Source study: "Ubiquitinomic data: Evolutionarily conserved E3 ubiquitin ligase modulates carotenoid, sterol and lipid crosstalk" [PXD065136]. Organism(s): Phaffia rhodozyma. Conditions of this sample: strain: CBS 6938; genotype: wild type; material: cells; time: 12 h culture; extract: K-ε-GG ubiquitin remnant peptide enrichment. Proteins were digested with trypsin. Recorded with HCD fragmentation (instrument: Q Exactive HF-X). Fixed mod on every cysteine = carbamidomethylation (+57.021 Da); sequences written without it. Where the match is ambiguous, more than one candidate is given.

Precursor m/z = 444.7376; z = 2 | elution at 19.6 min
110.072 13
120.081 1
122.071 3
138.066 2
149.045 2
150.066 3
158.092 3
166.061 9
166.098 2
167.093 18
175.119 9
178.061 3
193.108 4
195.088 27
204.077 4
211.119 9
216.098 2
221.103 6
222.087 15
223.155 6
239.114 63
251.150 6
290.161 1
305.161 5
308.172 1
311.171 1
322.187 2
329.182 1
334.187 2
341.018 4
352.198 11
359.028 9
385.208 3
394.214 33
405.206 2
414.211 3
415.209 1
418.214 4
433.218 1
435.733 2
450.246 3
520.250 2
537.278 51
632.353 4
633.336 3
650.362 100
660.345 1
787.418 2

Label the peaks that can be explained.
y1 = 175.119; y2 = 322.187; y3 = 450.246; y4 = 537.278; y5 = 650.362; y6 = 787.418; y6^2 = 394.214; b2 = 239.114; b3 = 352.198; y1-NH3 = 158.092; y2-NH3 = 305.161; y3-NH3 = 433.218; y4-NH3 = 520.250; y5-H2O = 632.353; y5-NH3 = 633.336; y6-H2O^2 = 385.208; b2-H2O = 221.103; b3-H2O = 334.187; a2 = 211.119; prec-H2O^2 = 435.733; internal SQ = 216.098; internal HL-CO = 223.155; internal HL = 251.150; internal LSQ-H2O = 311.171; internal LSQ = 329.182; imm H = 110.072; imm F = 120.081

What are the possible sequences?
THLSQFR (very high, 99%)